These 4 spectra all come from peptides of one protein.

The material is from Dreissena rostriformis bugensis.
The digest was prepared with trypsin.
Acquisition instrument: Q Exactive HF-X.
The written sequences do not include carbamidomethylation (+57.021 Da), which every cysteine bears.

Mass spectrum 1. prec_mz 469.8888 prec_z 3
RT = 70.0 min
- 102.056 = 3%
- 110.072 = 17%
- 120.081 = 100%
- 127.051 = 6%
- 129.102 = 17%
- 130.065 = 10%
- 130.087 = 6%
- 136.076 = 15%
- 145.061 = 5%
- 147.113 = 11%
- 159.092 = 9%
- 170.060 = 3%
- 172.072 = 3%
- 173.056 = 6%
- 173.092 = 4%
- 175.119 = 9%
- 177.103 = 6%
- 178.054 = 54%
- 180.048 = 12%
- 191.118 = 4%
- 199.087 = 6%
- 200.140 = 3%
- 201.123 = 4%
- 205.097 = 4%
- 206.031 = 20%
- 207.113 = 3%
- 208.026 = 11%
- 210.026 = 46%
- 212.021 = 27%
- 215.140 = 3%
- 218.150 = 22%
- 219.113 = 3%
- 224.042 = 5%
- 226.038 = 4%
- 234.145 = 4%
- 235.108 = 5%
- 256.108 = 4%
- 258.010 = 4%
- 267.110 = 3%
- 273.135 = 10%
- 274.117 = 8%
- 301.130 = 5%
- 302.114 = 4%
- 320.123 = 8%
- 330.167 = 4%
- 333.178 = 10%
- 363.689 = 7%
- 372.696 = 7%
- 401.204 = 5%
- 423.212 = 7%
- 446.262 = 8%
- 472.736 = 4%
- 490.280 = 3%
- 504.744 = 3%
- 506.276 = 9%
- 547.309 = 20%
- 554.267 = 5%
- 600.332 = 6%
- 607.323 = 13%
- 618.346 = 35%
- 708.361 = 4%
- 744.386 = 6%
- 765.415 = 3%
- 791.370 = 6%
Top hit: NWYAEHTSMLR
Probability correct: 99%
Assignments: E immonium (102.056) | H immonium (110.072) | Y immonium (136.076) | W immonium (159.092) | y1 (175.119) | a2 (273.135) | b2 (301.130) | y6-H2O^2 (363.689) | y6^2 (372.696) | y8^2 (472.736) | y4 (506.276) | y9^2 (554.267) | y5 (607.323) | y6 (744.386)

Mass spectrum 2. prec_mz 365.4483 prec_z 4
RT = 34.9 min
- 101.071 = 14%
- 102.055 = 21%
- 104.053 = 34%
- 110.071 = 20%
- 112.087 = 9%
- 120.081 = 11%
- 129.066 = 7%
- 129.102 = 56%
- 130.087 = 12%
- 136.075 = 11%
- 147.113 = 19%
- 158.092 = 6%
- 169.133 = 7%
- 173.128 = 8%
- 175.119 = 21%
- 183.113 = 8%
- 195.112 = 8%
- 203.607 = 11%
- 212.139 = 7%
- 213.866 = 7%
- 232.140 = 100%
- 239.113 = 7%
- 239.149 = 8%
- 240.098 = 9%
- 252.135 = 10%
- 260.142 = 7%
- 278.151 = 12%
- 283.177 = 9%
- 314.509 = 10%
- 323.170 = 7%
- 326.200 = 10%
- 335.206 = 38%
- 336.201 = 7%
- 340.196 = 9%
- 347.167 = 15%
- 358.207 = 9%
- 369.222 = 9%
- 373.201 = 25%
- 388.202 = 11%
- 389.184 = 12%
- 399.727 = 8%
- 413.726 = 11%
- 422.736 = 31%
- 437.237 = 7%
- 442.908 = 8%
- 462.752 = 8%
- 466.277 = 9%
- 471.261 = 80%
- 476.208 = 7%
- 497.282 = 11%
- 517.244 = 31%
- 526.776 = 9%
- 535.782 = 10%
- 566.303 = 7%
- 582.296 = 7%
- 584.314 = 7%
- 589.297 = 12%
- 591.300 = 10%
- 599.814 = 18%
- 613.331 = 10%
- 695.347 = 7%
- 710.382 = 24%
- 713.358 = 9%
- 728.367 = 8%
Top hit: RKPDSIEVQQMK
Probability correct: 99%
Assignments: Q immonium (101.071) | E immonium (102.055) | M immonium (104.053) | R-NH3 immonium (112.087) | y1-H2O (129.102) | y1-NH3 (130.087) | y1 (147.113) | y3^2 (203.607) | y2-H2O (260.142) | y2 (278.151) | b6-H2O^2 (340.196) | y3-H2O (388.202) | y3-NH3 (389.184) | b7^2 (413.726) | b4 (497.282) | y4-NH3 (517.244) | b5-H2O (566.303) | b5 (584.314)

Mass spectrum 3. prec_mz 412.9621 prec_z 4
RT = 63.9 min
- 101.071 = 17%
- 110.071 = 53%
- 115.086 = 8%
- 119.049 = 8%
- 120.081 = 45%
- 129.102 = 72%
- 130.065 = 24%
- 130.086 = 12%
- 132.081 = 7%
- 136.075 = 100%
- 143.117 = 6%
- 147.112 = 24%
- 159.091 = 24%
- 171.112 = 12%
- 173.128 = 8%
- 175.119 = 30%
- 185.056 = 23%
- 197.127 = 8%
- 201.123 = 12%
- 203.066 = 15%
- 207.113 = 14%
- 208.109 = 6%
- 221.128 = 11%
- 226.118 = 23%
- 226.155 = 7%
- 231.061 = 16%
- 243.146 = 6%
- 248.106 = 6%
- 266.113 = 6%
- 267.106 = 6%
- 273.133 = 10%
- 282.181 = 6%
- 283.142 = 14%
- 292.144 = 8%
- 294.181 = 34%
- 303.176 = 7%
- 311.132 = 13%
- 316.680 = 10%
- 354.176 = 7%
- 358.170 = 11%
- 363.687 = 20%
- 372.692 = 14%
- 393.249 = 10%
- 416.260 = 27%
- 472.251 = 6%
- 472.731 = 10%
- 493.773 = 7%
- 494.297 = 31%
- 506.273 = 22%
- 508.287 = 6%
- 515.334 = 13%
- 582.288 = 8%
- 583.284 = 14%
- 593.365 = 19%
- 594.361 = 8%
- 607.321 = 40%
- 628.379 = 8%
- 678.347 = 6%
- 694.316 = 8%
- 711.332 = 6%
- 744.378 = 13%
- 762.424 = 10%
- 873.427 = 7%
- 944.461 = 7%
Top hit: IKNWYAEHTSMLR
Probability correct: 99%
Assignments: H immonium (110.071) | Y immonium (136.075) | W immonium (159.091) | y1 (175.119) | y6-H2O^2 (363.687) | y6^2 (372.692) | y8^2 (472.731) | y4 (506.273) | y5 (607.321) | y6 (744.378) | y7 (873.427) | y8 (944.461)

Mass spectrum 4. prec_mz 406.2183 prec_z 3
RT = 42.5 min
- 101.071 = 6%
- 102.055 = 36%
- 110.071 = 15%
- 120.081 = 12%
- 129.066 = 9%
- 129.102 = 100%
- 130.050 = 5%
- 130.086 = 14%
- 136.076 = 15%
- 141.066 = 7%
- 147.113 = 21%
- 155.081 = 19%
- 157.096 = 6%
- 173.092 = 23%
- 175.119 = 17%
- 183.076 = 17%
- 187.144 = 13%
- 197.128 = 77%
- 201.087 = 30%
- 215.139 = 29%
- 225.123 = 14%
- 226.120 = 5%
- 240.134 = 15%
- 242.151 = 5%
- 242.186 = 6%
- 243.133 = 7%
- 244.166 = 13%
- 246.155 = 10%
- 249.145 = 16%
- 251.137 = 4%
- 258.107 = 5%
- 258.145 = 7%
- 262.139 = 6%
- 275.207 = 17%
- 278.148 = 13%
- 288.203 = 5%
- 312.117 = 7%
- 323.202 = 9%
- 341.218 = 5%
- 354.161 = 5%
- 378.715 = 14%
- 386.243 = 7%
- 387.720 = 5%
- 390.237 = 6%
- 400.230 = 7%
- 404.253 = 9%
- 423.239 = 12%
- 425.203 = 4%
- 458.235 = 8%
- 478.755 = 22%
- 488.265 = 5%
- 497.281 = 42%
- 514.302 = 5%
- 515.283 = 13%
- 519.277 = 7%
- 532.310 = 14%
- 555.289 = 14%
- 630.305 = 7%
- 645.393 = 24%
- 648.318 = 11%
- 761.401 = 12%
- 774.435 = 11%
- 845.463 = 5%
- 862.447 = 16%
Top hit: ELEAELQEKK
Probability correct: 99%
Assignments: Q immonium (101.071) | a1 (102.055) | y1-H2O (129.102) | y1-NH3 (130.086) | y1 (147.113) | a2 (215.139) | b2-H2O (225.123) | b2 (243.133) | y4-NH3^2 (258.145) | y2 (275.207) | y5^2 (323.202) | b3-H2O (354.161) | y6-H2O^2 (378.715) | y3-H2O (386.243) | y6^2 (387.720) | y3 (404.253) | y7^2 (423.239) | b4-H2O (425.203) | y8-H2O^2 (478.755) | y4-H2O (514.302) | y4-NH3 (515.283) | y4 (532.310) | y5 (645.393) | y6 (774.435) | y7 (845.463)
Looks chimeric with: LKITLEEKDK, 3+, precursor 406.24. Ions: b2 (242.186) | y2 (262.139) | y3 (390.237) | y4 (519.277) | y5 (648.318) | y6 (761.401) | y7 (862.447)

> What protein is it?
FERM domain-containing protein (DPMN_055454, A0A9D4CQT9, Dreissena polymorpha).

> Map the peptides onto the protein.
IKNWYAEHTSMLR (172-184), NWYAEHTSMLR (174-184), RKPDSIEVQQMK (295-306), ELEAELQEKK (513-522).

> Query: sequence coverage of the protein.
Covered residues: 35/566 (6%).